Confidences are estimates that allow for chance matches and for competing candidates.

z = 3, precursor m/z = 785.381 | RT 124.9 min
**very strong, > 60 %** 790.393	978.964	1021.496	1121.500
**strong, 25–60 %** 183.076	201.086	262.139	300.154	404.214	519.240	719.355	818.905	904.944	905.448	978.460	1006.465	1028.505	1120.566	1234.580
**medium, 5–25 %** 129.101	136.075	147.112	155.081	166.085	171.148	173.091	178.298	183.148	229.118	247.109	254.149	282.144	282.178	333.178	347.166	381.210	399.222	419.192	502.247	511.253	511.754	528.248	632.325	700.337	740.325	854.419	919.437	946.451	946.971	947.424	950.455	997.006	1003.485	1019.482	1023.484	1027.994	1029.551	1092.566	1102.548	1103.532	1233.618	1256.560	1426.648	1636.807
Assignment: no confident match
Neutral mass: 2353.121 Da

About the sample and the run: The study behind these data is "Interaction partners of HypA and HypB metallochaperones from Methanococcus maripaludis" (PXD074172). The sample was taken from Methanococcus maripaludis. Sample details: material: Strep-Tactin affinity-purified protein complexes. The digestion used trypsin. The instrument in this experiment was Orbitrap Fusion Lumos.